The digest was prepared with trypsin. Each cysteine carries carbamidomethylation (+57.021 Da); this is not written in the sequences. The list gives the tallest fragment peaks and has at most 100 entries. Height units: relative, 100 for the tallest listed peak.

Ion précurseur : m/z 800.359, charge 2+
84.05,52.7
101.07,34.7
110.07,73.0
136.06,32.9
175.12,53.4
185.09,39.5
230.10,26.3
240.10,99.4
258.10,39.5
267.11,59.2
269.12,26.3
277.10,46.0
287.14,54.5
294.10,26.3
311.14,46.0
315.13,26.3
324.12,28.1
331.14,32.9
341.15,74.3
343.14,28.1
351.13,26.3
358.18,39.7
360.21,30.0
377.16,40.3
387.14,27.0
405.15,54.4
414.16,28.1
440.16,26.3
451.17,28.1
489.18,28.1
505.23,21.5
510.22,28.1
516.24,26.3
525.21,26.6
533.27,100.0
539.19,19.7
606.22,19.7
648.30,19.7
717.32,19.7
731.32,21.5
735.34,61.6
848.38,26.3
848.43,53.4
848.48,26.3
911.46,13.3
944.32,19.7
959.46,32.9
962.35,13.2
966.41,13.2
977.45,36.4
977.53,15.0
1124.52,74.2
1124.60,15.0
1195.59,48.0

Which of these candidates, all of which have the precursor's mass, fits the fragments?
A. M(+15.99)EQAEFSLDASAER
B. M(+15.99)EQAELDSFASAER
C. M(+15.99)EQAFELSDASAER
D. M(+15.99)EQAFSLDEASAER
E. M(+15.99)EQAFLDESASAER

The answer is M(+15.99)EQAFELSDASAER, option C.

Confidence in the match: secure, 99%
Fragment annotation: y5 (533.27); b3-64 (341.15); y10 (1124.52); y7 (735.34); y2-17 (287.14); b3 (405.15); y1 (175.12); y8 (848.43); Imm-E-18 (84.05); y11 (1195.59); a3 (377.16); y3-17 (358.18); y9 (977.45); Imm-Q (101.07); y9-18 (959.46); b3-18 (387.14); y5-17 (516.24); b7-17 (848.38); b5-17 (606.22); y6 (648.30); y7-18 (717.32)